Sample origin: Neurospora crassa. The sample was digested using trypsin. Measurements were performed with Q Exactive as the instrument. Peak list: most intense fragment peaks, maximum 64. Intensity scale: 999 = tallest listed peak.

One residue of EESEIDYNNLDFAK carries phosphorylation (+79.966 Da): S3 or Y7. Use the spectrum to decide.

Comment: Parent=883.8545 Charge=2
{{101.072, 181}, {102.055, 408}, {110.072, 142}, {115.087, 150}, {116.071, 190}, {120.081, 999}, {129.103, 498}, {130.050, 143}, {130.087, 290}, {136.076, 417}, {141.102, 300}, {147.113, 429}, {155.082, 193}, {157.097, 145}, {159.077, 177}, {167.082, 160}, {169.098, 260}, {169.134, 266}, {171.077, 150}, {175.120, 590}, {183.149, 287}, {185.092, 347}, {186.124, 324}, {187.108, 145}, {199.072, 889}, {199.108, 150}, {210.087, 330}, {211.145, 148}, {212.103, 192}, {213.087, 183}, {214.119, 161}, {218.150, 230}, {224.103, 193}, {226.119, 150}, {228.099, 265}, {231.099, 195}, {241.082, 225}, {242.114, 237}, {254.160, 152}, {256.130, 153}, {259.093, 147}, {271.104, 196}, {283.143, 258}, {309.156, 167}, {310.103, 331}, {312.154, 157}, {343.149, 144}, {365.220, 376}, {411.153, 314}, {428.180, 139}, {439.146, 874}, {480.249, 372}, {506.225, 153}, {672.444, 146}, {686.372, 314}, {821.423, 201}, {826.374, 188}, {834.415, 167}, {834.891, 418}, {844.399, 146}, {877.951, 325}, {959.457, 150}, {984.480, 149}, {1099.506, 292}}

y8 at 984.480 and y9 at 1099.506: consistent with S3, not with Y7. Assigned site S3: EES(+79.97)EIDYNNLDFAK.

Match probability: 90%
What each peak is:
y1: 147.11
y2: 218.15
y3: 365.22
y4: 480.25
y7: 821.42
y8: 984.48
y9: 1099.51
b2: 259.09
y1-H2O: 129.10
y1-NH3: 130.09
b2-H2O: 241.08
a1: 102.06
a2: 231.10
IDYN internal: 506.23
immonium F: 120.08
immonium Y: 136.08